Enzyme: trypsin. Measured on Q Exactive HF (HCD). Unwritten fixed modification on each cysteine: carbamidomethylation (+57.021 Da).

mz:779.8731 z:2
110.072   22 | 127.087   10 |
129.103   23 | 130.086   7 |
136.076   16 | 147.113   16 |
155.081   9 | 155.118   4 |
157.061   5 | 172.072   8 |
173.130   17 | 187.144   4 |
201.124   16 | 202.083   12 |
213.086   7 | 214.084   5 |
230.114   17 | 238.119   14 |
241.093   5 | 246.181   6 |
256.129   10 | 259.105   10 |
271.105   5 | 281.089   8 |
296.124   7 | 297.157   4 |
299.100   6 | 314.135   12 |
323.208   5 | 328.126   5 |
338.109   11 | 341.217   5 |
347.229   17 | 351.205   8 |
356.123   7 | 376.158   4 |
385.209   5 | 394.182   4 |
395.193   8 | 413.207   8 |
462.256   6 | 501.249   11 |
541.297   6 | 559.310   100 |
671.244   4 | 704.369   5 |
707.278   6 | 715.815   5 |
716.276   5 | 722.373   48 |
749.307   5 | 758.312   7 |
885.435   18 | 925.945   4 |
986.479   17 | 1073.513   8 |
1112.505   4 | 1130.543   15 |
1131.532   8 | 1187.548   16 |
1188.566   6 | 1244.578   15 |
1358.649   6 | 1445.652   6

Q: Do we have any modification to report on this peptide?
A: No, there is none to report.

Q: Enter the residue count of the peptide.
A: Peptide length = 15 residues.

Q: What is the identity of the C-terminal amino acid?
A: Lysine (K)

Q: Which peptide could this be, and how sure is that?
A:
* ISNGGGSTYYPDTVK	99%

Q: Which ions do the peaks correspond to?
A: 129.103: y1-H2O | 130.086: y1-NH3 | 136.076: imm. Y | 147.113: y1 | 172.072: NG internal | 173.130: a2 | 201.124: b2 | 202.083: SN internal | 213.086: PD internal | 241.093: SNG-H2O internal | 246.181: y2 | 259.105: SNG internal | 296.124: PDT-H2O internal | 297.157: b3-H2O | 314.135: PDT internal | 347.229: y3 | 462.256: y4 | 541.297: y5-H2O | 559.310: y5 | 704.369: y6-H2O | 722.373: y6 | 885.435: y7 | 986.479: y8 | 1073.513: y9 | 1130.543: y10 | 1187.548: y11 | 1244.578: y12 | 1445.652: y14

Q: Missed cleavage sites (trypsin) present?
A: There are none.